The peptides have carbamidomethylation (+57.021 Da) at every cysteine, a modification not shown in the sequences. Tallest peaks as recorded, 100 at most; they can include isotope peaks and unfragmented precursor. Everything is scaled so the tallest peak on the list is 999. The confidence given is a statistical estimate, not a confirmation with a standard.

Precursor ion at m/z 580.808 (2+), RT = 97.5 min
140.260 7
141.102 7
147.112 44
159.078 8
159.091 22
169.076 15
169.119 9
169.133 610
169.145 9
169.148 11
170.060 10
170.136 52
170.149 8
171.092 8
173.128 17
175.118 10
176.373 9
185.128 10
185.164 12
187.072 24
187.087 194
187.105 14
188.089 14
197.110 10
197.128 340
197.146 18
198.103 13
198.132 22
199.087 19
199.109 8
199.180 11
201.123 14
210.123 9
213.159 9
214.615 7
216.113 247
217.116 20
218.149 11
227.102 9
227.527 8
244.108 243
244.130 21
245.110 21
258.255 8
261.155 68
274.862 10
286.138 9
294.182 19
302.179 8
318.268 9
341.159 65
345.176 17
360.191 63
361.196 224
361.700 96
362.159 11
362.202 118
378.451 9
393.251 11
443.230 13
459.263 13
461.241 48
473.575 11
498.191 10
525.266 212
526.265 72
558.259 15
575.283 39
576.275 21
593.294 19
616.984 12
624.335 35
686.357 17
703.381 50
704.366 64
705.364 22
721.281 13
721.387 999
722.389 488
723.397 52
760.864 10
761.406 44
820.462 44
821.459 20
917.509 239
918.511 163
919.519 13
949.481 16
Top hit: GWPVPVYTNK, probability 99%
Modifications: none
Elemental formula: C56H81N13O14
Calculated monoisotopic mass: 1159.6026 Da
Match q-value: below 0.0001
Neutral mass: 1159.601 Da
Stretches of unproven order: G1-W2, Y7-T8
Interpreted peaks:
147.112	y1
159.091	imm. W
169.133	internal PV-CO
197.128	internal PV
198.132	internal PV 13C
216.113	a2
217.116	a2 13C
244.108	b2
244.130	y2-NH3
245.110	b2 13C
261.155	y2
294.182	internal PVP
341.159	b3
345.176	y3-NH3
360.191	internal PVY
361.196	y6++
361.700	y6++ 13C
393.251	internal PVPV
459.263	y8++
461.241	internal PVYT
525.266	y4
526.265	y4 13C
575.283	internal PVYTN
624.335	y5
703.381	y6-H2O
704.366	y6-NH3
705.364	y6-NH3 13C
721.387	y6
722.389	y6 13C
723.397	y6 13C2
820.462	y7
821.459	y7 13C
917.509	y8
918.511	y8 13C
919.519	y8 13C2

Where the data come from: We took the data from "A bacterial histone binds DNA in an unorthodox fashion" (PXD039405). Sample conditions: organism: Bdellovibrio bacteriovorus; material: cells; extract: whole cell extract; method: Q Exactive, HCD, 120 min gradient. Proteolytic enzyme: trypsin. Fragmentation type: HCD.